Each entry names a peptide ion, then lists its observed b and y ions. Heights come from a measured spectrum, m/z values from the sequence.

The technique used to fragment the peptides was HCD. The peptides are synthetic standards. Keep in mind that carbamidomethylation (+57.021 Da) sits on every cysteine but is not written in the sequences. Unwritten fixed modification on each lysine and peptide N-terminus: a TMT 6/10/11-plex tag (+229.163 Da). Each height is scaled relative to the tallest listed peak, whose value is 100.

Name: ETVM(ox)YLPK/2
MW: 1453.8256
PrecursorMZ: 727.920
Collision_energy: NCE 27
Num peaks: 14
359.213 24 b1
376.276 5 y1
448.759 2 y5²⁺
460.260 14 b2
473.328 100 y2
559.329 24 b3
586.413 12 y3
706.364 15 b4
749.476 14 y4
869.428 13 b5
896.511 10 y5
982.512 30 b6
995.580 4 y6
1096.627 5 y7

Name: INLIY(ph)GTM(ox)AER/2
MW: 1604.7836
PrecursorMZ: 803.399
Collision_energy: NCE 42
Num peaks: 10
175.119 100 y1
304.162 18 y2
343.254 63 b1
375.199 27 y3
457.297 87 b2
570.381 83 b3
683.465 75 b4
926.495 15 b5
983.516 10 b6
1084.564 3 b7

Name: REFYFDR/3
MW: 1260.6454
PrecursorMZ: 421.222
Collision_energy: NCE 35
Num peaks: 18
175.119 100 y1
193.639 21 b1²⁺
219.111 2 y3²⁺
258.161 18 b2²⁺
290.146 19 y2
300.642 1 y4²⁺
331.695 11 b3²⁺
386.271 3 b1
413.226 19 b4²⁺
437.214 68 y3
486.761 9 b5²⁺
515.314 2 b2
544.274 40 b6²⁺
600.278 41 y4
662.382 4 b3
747.346 18 y5
825.446 5 b4
876.389 12 y6

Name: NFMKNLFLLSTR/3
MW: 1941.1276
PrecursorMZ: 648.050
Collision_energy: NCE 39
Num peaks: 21
175.119 75 y1
276.167 9 y2
344.213 33 b1
363.199 16 y3
476.283 18 y4
490.294 20 b4²⁺
547.315 61 b5²⁺
589.367 19 y5
603.857 69 b6²⁺
622.322 10 b3
660.914 10 y9²⁺
677.391 100 b7²⁺
726.434 15 y10²⁺
733.933 71 b8²⁺
736.435 28 y6
790.475 27 b9²⁺
799.968 28 y11²⁺
833.991 8 b10²⁺
849.519 13 y7
884.515 26 b11²⁺
963.562 15 y8

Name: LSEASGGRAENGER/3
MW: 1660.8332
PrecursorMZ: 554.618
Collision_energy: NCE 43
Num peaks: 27
175.119 100 y1
304.162 4 y2
343.254 27 b1
361.183 13 y3
416.207 2 y7²⁺
430.286 28 b2
444.718 2 y8²⁺
473.228 6 y9²⁺
475.226 37 y4
494.275 16 b8²⁺
516.745 5 y10²⁺
529.793 2 b9²⁺
552.263 32 y11²⁺
559.329 73 b3
594.315 16 b10²⁺
604.269 19 y5
616.784 5 y12²⁺
630.366 35 b4
651.336 11 b11²⁺
660.300 24 y13²⁺
675.306 39 y6
679.847 14 b12²⁺
717.398 12 b5
744.368 25 b13²⁺
774.419 7 b6
831.441 6 b7
1032.482 2 y10